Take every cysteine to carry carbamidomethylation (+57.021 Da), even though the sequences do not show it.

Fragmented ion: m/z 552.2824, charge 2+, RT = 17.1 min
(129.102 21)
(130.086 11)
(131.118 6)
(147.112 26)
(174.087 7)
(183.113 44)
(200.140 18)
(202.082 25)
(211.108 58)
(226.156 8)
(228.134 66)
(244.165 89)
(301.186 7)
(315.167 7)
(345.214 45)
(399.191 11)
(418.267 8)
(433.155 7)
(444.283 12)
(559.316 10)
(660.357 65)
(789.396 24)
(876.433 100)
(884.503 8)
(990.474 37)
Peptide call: LNSETDVTPK (0.99)
Error: -0.3 ppm; Share of listed intensity explained: 88%; Bonds covered: 9 of 9; Organism: Canis lupus; Precursor neutral mass: 1102.550 Da
Peak assignments:
147.11 → y(1)
244.17 → y(2)
345.21 → y(3)
444.28 → y(4)
559.32 → y(5)
660.36 → y(6)
789.40 → y(7)
876.43 → y(8)
990.47 → y(9)
228.13 → b(2)
315.17 → b(3)
129.10 → y(1)-H2O
130.09 → y(1)-NH3
226.16 → y(2)-H2O
211.11 → b(2)-NH3
200.14 → a(2)
174.09 → NS-CO internal
202.08 → NS internal
433.16 → SETD internal

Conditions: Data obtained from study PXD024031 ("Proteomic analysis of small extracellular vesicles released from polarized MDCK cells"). Organism: Canis lupus familiaris. Serum-free media cleared by stepwise centrifugation and 0.22 µm filtration; sEVs pelleted by ultracentrifugation (P100); TCA precipitation; DTT/iodoacetic acid; trypsin; SCX and C18 tip cleanup; EASY-nLC 1200 with Q Exactive Plus, data-dependent MS/MS. Sample details: strain: MDCK; material: small extracellular vesicles (100,000 g pellet) from conditioned medium; medium: culture medium without fetal bovine serum. The digesting enzyme was trypsin.